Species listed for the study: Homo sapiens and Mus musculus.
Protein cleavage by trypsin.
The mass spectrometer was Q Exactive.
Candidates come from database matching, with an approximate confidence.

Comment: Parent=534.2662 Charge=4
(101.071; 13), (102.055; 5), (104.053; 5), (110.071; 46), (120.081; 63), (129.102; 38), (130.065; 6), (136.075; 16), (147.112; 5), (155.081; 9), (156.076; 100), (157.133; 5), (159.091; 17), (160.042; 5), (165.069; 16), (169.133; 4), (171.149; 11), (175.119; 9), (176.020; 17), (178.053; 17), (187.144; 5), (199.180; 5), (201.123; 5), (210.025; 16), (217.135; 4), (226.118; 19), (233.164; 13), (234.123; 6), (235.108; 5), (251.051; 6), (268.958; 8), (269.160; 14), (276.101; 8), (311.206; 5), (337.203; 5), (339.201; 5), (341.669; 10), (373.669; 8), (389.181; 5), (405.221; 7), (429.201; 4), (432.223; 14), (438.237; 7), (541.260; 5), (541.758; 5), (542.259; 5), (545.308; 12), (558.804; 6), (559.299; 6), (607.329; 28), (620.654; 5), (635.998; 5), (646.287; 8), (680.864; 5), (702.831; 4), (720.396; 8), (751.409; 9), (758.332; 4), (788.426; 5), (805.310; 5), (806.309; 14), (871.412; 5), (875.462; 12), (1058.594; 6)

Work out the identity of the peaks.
{"156.076": "y1", "120.081": "Imm-F", "110.071": "Imm-H", "607.329": "y11^2", "226.118": "int(PGA)", "136.075": "Imm-Y", "432.223": "y3", "269.160": "y2", "101.071": "Imm-Q", "875.462": "y7", "545.308": "y4", "155.081": "int(PG)", "276.101": "b2", "405.221": "y11^3", "438.237": "y7^2", "558.804": "y10^2", "788.426": "y6", "680.864": "y12^2", "389.181": "b3", "201.123": "int(IS)", "339.201": "int(PGAI)", "337.203": "y5^2", "541.260": "int(PGAISD)", "104.053": "Imm-M"}

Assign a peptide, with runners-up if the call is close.
M[Oxidation]QIM[Oxidation]THFPGAISDKIYIH [99%]